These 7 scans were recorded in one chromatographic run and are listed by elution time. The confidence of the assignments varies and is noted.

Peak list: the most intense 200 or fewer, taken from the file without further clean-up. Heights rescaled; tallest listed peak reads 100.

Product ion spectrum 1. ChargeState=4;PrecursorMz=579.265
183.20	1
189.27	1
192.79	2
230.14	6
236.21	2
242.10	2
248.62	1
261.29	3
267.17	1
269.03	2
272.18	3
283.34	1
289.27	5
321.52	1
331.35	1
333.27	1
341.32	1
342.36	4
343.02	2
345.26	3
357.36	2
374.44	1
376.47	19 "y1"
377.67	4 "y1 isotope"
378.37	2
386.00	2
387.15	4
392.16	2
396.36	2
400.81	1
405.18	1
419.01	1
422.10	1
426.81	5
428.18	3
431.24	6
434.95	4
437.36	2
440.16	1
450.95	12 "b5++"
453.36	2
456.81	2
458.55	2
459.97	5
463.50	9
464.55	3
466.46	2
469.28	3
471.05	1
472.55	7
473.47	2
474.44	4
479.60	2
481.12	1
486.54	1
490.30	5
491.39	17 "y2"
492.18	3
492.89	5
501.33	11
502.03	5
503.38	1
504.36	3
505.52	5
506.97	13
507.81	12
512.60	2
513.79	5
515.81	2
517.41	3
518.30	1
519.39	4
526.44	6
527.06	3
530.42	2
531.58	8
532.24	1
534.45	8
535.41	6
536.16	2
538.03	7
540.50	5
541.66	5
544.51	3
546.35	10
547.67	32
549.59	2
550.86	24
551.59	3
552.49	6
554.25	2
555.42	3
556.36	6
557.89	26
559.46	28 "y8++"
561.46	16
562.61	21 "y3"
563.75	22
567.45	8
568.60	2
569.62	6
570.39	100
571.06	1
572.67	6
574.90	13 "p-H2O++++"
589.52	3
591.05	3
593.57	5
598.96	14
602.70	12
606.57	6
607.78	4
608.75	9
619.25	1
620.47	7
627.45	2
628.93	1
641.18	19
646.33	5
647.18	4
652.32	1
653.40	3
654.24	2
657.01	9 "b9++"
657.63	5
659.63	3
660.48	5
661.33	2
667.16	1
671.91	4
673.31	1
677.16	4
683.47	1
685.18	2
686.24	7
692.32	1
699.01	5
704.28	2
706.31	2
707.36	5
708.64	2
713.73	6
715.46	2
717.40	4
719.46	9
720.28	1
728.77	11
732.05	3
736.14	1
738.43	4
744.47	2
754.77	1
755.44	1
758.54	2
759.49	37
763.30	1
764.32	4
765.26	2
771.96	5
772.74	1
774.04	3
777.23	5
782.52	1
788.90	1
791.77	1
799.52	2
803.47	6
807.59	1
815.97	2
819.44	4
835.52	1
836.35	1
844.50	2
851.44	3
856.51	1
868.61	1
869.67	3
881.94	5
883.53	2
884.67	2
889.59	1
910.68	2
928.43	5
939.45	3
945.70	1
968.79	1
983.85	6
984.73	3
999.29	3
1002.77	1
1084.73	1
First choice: (tmt)-QREEQAEPDGTEDADK(tmt) plus a calcium ion in place of two protons (+37.947 Da), site not determined - 90%
Protein match: Myosin-6 (Myh6, Q02566); Protein positions: 369-384

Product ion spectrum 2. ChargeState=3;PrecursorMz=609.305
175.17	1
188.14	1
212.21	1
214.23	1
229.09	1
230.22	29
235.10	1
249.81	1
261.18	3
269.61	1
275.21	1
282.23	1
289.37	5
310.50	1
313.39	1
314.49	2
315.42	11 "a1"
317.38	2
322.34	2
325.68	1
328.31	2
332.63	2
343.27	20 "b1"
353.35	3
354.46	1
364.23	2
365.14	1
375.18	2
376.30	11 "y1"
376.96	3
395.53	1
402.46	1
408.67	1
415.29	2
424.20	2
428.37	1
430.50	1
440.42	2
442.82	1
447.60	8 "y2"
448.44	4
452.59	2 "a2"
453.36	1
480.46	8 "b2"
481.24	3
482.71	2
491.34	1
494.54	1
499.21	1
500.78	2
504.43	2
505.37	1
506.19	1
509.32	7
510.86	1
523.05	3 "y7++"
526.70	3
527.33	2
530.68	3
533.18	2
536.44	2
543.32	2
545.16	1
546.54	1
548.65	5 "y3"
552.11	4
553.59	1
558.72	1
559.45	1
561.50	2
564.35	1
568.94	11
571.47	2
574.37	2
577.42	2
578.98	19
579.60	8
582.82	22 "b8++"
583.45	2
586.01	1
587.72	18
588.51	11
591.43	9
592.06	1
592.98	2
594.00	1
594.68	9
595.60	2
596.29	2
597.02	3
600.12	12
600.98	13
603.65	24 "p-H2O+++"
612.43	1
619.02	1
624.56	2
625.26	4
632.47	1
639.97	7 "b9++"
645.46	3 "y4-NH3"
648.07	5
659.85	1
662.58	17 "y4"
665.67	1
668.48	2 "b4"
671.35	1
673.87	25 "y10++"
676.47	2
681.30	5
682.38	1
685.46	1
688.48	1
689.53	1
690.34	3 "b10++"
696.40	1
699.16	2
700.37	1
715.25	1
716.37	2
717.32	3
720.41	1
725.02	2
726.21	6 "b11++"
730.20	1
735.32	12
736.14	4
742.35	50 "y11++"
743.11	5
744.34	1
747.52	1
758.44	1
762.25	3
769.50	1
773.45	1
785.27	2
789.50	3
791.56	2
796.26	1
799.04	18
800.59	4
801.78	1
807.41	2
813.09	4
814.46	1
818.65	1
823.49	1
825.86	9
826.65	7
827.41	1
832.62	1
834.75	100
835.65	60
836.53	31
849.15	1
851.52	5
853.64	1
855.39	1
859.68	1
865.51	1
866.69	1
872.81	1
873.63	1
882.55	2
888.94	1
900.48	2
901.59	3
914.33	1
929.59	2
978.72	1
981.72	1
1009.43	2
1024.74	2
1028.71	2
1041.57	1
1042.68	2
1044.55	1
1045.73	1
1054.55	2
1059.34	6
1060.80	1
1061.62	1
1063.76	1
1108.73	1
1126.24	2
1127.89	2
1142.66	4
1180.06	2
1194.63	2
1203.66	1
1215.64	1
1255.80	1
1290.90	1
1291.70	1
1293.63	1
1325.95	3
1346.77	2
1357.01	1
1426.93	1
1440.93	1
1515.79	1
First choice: (tmt)-IHMGNC(cam)AENTAK(tmt) and a sodium ion in place of a proton (+21.982 Da), position not fixed by the fragments - 90%
Protein match: Acetyl-CoA acetyltransferase, mitochondrial (Acat1, Q8QZT1); Protein positions: 188-199

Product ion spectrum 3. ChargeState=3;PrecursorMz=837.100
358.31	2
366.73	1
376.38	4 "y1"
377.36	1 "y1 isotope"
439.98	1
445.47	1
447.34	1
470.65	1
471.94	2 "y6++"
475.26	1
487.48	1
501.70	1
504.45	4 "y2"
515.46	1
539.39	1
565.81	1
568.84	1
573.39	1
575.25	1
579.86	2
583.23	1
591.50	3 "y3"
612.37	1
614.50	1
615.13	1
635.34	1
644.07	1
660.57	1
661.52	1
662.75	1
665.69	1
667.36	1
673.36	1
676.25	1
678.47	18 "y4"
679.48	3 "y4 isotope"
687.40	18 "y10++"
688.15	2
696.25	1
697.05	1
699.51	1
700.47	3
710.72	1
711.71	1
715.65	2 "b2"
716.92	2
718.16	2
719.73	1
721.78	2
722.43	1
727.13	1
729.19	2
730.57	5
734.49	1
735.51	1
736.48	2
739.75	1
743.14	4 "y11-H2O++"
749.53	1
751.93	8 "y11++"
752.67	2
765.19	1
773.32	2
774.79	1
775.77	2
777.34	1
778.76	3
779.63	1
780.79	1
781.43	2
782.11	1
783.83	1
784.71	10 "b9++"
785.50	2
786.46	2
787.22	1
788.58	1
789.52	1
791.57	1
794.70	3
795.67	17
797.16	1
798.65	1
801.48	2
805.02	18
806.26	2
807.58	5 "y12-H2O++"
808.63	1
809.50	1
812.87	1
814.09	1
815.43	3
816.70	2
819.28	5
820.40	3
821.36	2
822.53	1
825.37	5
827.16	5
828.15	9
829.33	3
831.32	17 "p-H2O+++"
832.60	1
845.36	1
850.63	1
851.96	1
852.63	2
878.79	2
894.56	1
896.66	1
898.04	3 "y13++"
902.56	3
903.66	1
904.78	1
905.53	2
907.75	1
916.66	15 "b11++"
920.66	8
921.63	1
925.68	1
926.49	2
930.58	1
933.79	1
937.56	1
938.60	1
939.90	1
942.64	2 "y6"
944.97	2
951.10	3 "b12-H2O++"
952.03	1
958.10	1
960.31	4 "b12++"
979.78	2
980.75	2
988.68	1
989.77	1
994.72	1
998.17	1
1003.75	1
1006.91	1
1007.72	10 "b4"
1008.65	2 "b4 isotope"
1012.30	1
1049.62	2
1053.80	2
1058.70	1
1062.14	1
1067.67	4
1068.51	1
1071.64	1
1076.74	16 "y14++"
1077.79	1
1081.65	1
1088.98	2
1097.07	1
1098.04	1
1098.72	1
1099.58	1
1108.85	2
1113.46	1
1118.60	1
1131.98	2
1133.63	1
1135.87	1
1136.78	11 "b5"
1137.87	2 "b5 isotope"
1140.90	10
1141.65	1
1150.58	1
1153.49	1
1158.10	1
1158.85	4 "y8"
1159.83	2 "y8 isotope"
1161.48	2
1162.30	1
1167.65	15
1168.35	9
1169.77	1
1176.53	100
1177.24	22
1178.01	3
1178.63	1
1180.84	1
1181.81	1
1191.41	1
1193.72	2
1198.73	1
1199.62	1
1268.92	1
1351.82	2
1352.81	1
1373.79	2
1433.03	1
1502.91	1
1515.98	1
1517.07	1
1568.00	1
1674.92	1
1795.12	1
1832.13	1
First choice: (tmt)-QK(tmt)YEESQSELESSQK(tmt) + a sodium ion in place of a proton (+21.982 Da) (site open) - 90%

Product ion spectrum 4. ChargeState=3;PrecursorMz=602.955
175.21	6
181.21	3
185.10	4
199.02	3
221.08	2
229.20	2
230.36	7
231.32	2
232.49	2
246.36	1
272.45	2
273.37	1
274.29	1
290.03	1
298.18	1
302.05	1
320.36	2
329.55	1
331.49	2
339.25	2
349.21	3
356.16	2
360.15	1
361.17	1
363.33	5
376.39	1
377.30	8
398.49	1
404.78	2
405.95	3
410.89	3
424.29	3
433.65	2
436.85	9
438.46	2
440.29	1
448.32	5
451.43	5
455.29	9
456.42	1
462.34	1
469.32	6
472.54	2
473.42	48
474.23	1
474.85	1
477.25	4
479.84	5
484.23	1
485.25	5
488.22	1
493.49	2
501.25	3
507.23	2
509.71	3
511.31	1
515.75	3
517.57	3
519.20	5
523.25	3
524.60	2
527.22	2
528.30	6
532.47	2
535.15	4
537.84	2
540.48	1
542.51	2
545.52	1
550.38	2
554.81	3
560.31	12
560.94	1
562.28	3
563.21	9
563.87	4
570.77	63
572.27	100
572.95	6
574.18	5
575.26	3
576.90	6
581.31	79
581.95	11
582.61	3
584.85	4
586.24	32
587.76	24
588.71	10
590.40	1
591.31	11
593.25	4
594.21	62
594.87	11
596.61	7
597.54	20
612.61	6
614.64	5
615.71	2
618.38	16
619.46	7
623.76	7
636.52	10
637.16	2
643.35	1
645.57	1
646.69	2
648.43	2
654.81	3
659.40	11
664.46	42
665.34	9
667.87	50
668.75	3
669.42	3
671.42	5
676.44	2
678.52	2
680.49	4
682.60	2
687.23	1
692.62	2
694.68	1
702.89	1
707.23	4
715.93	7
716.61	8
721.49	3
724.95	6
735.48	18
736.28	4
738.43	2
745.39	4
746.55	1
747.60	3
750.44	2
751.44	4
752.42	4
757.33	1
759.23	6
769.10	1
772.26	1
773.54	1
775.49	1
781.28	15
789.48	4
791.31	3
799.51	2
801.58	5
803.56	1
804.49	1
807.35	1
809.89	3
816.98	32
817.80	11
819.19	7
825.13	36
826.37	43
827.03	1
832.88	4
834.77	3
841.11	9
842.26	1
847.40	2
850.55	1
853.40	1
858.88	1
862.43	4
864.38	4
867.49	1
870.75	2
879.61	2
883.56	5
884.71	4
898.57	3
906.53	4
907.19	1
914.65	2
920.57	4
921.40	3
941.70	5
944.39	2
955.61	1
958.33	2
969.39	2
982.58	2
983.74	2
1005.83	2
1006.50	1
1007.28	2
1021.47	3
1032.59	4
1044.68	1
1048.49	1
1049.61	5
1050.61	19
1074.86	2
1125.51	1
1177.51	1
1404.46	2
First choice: no confident match

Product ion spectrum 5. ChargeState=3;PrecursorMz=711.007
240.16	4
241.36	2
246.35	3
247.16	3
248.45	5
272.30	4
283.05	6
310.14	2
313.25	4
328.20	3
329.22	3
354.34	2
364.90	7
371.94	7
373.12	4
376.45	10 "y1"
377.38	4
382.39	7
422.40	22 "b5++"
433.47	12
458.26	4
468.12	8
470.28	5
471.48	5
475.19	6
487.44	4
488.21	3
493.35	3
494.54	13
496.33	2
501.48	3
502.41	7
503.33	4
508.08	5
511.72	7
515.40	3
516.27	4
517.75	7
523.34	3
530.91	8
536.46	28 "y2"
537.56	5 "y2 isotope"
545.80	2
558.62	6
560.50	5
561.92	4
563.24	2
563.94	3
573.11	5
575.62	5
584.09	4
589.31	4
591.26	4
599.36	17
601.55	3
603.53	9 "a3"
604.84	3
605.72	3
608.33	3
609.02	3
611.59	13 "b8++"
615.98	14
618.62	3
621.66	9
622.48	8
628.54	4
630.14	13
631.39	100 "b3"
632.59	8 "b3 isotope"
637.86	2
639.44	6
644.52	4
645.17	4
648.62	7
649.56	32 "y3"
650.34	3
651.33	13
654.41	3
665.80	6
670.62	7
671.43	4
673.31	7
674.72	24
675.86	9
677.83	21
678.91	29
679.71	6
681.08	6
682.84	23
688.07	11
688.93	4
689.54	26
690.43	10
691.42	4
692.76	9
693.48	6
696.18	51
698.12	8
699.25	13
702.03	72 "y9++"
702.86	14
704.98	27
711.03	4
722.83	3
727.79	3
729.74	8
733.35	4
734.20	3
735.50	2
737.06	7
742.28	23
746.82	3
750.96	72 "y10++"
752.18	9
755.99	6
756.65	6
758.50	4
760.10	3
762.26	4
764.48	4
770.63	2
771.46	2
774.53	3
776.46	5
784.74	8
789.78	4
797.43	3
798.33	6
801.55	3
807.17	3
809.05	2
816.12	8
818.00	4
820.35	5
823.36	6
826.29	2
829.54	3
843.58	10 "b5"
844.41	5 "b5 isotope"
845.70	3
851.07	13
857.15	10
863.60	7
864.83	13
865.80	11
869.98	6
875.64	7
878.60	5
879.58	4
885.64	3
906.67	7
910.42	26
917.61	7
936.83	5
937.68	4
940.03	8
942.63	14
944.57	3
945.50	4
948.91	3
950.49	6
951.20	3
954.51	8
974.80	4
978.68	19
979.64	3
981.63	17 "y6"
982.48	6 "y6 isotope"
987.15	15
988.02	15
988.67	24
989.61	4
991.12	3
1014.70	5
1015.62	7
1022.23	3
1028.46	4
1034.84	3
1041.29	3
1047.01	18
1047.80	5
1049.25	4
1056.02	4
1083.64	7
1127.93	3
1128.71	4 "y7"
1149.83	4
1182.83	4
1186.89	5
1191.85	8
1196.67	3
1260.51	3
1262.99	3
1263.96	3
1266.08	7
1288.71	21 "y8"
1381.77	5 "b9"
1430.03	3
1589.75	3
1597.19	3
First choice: (tmt)-TYHPN(deam)C(cam)FAC(cam)TIC(cam)K(tmt) - 98%
Monoisotopic mass: 2130.0102 Da

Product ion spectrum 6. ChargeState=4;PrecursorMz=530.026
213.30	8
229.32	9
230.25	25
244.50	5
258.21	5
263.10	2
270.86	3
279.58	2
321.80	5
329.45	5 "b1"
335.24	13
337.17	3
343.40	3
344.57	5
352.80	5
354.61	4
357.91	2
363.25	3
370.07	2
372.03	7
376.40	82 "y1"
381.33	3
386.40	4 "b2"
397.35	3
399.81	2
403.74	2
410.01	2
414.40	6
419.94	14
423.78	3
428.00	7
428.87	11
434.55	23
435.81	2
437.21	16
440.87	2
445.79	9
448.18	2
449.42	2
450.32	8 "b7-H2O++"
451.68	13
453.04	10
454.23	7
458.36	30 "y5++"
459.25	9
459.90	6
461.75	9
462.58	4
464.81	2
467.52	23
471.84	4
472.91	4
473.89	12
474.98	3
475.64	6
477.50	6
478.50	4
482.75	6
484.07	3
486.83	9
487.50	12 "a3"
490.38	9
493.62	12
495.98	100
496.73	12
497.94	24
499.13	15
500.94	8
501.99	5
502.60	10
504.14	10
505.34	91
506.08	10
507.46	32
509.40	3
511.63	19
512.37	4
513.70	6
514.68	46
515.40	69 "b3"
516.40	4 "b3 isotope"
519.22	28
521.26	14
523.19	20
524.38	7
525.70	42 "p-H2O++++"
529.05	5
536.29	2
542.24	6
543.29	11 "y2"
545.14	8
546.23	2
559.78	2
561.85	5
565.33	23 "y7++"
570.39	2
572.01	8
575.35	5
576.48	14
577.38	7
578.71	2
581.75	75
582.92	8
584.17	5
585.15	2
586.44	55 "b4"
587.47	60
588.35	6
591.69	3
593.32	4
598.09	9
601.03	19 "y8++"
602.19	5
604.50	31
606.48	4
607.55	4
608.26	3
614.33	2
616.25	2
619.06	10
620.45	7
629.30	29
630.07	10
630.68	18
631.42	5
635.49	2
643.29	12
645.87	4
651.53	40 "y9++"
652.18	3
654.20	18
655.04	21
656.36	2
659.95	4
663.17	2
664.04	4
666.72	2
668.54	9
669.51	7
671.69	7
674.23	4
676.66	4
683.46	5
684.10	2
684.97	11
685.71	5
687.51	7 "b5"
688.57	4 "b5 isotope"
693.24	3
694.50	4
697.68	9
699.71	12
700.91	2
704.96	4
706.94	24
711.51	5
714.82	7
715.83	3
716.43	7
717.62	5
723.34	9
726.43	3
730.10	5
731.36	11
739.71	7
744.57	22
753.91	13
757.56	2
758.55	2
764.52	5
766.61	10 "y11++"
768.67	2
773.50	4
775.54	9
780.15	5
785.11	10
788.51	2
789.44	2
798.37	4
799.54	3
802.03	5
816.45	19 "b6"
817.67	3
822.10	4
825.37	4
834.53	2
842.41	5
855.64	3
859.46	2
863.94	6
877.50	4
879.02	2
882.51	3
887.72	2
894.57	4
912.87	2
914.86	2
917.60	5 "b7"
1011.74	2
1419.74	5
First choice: (tmt)-VGEATETALTC(cam)LVEK(tmt) with a calcium ion in place of two protons (+37.947 Da); the site is not settled - 90%

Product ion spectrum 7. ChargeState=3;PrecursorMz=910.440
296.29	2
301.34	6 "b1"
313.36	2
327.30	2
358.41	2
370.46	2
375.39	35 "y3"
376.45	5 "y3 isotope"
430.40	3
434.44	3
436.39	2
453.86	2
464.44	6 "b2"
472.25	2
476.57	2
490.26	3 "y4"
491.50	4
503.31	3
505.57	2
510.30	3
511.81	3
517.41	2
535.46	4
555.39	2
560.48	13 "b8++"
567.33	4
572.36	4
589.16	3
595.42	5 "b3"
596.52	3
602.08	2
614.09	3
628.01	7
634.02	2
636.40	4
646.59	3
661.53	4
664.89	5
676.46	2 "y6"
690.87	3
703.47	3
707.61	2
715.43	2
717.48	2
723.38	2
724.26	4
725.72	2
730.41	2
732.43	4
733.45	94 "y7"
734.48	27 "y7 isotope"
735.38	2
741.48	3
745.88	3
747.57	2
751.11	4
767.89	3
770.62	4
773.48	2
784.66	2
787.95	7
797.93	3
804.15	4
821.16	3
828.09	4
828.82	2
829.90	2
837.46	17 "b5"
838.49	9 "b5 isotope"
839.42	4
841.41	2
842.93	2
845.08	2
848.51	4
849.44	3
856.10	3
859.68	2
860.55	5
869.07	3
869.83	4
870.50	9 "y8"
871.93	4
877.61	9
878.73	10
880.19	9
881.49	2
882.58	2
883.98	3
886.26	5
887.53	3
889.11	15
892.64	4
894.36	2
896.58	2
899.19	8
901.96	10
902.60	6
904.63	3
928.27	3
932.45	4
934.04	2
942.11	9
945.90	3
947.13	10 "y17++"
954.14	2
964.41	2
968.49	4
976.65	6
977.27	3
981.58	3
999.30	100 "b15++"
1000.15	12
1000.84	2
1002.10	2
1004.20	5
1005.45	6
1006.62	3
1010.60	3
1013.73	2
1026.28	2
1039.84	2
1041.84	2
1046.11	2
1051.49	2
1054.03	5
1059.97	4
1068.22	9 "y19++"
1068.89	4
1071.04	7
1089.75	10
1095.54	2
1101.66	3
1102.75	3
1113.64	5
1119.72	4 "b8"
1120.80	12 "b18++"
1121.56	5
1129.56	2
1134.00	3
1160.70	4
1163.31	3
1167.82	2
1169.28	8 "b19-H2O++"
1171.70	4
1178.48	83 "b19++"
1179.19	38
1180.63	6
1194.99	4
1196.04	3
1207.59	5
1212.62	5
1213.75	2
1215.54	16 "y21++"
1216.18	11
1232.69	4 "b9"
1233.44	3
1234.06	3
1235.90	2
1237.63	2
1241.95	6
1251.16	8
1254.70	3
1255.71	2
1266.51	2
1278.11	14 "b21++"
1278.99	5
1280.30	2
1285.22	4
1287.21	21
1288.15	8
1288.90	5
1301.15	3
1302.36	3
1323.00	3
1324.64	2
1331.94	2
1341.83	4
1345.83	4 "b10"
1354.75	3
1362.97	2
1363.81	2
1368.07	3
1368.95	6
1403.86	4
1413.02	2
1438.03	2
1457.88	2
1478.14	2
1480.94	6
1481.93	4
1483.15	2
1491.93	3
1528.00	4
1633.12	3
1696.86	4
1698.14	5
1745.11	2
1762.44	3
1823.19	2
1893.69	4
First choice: (tmt)-AYMQNPNAIILC(cam)IQDGSVDAER with a sodium ion in place of a proton (+21.982 Da) (unlocalised) - 90%

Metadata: The sample was sourced from Mus musculus. The sample: strain: Diversity Outbred; material: heart; mixed in run: 10 mice of ages 6, 12 and 18 months, both sexes. The sample was digested using trypsin. The instrument in this experiment was Orbitrap Fusion; ions were fragmented by CID. Low-resolution MS/MS; allow 0.5 m/z on fragment masses.